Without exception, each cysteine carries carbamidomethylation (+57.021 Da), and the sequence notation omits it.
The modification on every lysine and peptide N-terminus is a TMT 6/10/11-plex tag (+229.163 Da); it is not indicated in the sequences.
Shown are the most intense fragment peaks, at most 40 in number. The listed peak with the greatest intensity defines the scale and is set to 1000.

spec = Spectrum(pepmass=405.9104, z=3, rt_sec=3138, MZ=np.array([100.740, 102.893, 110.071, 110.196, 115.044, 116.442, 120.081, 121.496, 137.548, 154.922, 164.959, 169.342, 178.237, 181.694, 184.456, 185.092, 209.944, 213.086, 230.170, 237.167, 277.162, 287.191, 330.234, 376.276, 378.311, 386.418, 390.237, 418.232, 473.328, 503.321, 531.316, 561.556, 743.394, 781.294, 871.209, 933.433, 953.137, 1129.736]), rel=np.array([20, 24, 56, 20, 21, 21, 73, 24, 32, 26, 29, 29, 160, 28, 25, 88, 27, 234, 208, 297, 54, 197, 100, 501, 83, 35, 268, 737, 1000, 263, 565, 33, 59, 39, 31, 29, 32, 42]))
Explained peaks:
473.328 → y2
418.232 → b2
531.316 → b3
376.276 → y1
237.167 → y2++
390.237 → a2
503.321 → a3
213.086 → int(PD)
230.170 → intact tag
287.191 → b1
185.092 → int(PD-CO)
743.394 → b5
Rank 1: GMLPDPK
Confidence: 0.95
Calculated mass: 1214.7099 Da; Share of listed intensity explained: 80%; Bond coverage: 5 of 6; Order not fixed by the main ion series: P4-D5

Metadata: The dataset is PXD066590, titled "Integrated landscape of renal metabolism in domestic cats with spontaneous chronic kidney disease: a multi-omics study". The sample material stems from Felis catus. Sample details: material: kidney medulla. Digest: trypsin. Instrument | Orbitrap Fusion Lumos.